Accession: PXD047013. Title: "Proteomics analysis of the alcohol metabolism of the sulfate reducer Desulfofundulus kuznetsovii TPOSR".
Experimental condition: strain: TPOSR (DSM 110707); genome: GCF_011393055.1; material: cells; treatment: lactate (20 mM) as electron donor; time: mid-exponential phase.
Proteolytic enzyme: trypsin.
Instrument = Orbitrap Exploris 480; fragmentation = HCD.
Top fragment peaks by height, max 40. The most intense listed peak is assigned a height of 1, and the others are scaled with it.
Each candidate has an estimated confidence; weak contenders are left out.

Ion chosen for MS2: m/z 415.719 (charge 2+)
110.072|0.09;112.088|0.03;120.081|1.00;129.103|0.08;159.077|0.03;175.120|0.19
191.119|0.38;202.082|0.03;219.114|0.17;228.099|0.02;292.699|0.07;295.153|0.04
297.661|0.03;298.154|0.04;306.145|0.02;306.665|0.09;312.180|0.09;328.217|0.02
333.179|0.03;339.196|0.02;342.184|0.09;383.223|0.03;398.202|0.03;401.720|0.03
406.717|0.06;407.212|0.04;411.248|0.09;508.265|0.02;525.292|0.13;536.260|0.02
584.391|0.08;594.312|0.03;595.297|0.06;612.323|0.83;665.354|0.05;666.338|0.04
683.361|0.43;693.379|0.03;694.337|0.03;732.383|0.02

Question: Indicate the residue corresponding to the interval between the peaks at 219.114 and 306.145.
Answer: The distance between the peaks is 87.031, which fits the residue mass of serine (S), 87.032.

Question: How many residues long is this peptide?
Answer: 7 residues in total.

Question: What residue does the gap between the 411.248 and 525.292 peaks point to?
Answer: Subtraction gives 114.044, which matches the residue mass of asparagine (N) (114.043).

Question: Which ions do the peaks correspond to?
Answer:
175.120	y1 +R
312.180	y2 +H
411.248	y3 +V
525.292	y4 +N
612.323	y5 +S
306.665	y5 2+
683.361	y6 +A
342.184	y6 2+
219.114	b2 +FA
306.145	b3 +S
295.153	y2-NH3
508.265	y4-NH3
594.312	y5-H2O
595.297	y5-NH3
297.661	y5-H2O 2+
298.154	y5-NH3 2+
665.354	y6-H2O
666.338	y6-NH3
333.179	y6-H2O 2+
191.119	a2
406.717	precursor-H2O 2+
159.077	int. AS
202.082	int. SN
110.072	imm(H)
112.088	imm(R-NH3)
120.081	imm(F)

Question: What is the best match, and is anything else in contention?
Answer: FASNVHR (99%)